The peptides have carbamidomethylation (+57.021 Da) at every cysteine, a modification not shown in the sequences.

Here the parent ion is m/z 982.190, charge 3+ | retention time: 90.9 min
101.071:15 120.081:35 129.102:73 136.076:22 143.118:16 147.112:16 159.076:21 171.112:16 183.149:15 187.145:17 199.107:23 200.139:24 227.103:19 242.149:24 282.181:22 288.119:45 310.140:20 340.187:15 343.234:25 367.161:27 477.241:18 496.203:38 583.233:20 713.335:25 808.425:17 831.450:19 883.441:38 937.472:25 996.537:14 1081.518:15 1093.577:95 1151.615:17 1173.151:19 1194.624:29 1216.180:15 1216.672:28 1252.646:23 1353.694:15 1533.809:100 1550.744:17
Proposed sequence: EPTGESSGLQLLAKPELTPLGIFYNNR
ID confidence: 90%
Lower-ranked matches: none close
Mods: none
Elemental formula: C132H210N34O42
Protein's organism: Homo sapiens
Precursor neutral mass: 2943.548 Da
Annotated peaks: 101.071 (imm Q), 120.081 (imm F), 136.076 (imm Y), 143.118 (int GL-CO), 159.076 (int TG), 171.112 (int GL), 199.107 (a2+), 200.139 (int AK), 227.103 (b2+), 242.149 (int LQ), 288.119 (int TGE), 310.140 (b3-H2O+), 340.187 (int PEL), 367.161 (b4-H2O+), 496.203 (b5-H2O+), 583.233 (b6-H2O+), 713.335 (y5+), 831.450 (y14++), 883.441 (y7+), 1081.518 (b11-H2O+), 1093.577 (y9+), 1194.624 (y10+), 1216.180 (y22++), 1216.672 (y22++ iso1), 1533.809 (y13+)
Another precursor seems to contribute: FAGGDYTTTIEAFISASGR, 2+, precursor 982.47. Ions: 477.241 (y5+), 808.425 (y8+), 937.472 (y9+), 1252.646 (y12+), 1353.694 (y13+)

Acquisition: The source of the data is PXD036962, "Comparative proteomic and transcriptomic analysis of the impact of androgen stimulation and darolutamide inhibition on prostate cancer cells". The analysed material came from Homo sapiens. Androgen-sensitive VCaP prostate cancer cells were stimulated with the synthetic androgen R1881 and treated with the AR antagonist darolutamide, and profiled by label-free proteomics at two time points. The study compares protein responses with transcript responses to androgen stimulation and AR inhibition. The sample: strain: VCaP; material: prostate cancer cell line. Digestion: trypsin. Instrument = Q Exactive Plus; fragmentation = HCD.